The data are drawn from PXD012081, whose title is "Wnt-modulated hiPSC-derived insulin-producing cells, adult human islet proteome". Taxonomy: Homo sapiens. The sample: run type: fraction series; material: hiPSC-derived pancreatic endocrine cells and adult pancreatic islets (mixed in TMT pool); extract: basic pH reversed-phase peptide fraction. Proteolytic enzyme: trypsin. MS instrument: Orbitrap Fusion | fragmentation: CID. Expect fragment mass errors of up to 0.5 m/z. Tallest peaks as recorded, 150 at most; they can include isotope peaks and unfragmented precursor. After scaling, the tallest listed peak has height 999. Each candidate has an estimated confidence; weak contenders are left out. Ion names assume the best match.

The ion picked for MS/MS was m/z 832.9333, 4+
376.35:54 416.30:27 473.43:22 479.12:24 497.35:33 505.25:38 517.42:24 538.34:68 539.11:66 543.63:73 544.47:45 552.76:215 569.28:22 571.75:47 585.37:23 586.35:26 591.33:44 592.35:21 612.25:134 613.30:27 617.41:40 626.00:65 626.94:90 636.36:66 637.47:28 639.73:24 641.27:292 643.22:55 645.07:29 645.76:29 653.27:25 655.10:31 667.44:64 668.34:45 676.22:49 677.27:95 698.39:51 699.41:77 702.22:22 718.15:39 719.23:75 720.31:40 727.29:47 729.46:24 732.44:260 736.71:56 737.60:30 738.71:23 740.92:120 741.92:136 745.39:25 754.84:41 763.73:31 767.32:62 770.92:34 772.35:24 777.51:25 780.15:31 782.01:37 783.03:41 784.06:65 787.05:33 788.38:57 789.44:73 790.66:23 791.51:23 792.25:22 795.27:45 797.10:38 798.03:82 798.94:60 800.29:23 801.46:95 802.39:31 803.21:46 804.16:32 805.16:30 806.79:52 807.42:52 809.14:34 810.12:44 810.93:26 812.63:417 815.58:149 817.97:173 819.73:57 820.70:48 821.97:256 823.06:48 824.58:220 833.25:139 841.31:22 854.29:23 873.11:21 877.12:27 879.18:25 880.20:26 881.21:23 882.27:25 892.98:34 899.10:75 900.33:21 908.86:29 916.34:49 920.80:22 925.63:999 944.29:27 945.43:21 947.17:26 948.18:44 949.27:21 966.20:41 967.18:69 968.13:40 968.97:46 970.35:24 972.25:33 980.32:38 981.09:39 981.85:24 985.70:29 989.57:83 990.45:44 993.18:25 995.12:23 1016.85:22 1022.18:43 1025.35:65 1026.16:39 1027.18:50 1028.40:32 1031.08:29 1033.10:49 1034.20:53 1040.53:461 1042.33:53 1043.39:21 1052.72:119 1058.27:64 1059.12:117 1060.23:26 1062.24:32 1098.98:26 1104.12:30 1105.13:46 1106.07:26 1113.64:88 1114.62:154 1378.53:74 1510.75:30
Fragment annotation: y1+ (376.35), b3+ (591.33), b3+ isotope (592.35), y3+ (636.36), y3+ isotope (637.47), y7++ (641.27), b10++ (740.92), y13++ (989.57), y14++ (1040.53), y15++ (1113.64)
Ranked matches:
#1 [TMT6plex]-TFIQC[Carbamidomethyl]SHFTEPENIDTGEK[TMT6plex]PYK[TMT6plex], probability 99%
Mass error: -0.4 ppm
Explained intensity: 13%
Bonds covered: 8 of 21
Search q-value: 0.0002
Protein match: Zinc finger protein 195 (ZNF195, O14628)
Position in protein: 280-301
Protein's organism: Homo sapiens
Observed mass: 3327.704 Da